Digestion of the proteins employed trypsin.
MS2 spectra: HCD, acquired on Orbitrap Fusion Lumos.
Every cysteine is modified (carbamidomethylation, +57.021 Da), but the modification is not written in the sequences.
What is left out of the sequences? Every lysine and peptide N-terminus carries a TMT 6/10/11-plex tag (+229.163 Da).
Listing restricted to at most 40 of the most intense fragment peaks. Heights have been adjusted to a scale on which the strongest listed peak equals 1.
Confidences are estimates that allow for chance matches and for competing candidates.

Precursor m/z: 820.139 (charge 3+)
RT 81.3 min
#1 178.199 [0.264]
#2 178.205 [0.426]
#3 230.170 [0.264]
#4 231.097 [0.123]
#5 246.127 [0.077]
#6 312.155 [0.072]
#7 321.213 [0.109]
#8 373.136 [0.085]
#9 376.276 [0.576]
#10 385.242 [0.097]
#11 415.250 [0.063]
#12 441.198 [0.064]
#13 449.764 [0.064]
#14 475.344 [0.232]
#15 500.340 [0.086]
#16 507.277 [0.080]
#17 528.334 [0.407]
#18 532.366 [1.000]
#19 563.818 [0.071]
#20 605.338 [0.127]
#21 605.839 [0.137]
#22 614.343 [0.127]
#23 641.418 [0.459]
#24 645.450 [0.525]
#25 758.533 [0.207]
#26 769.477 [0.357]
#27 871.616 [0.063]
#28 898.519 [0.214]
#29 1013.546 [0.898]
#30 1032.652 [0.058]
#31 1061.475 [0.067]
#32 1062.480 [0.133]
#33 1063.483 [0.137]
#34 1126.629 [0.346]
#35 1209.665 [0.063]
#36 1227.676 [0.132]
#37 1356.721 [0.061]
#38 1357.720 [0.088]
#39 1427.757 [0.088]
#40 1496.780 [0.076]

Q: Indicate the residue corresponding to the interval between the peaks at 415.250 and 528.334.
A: The separation is 113.084, consistent with leucine or isoleucine (L/I) at residue mass 113.084.

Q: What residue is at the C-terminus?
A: Lysine, symbol K.

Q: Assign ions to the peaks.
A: 376.276 y1; 475.344 y2; 532.366 y3; 645.450 y4; 758.533 y5; 871.616 y6; 415.250 b3; 528.334 b4; 641.418 b5; 769.477 b6; 898.519 b7; 1013.546 b8; 1126.629 b9; 1227.676 b10; 1356.721 b11; 1427.757 b12; 1209.665 b10-H2O; 500.340 a4; 231.097 TE internal; 373.136 QED internal; 230.170 tag ion; 1357.720 b11 isotope

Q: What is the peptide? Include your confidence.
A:
1) AGGILQEDITEACLILGVK (99%)

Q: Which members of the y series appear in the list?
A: y1, y2, y3, y4, y5 and y6.

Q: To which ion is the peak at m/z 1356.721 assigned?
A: For m/z 1356.721, the assignment is b11: the first 11 residues (AGGILQEDITE), charge 1+.

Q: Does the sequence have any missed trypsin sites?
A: No.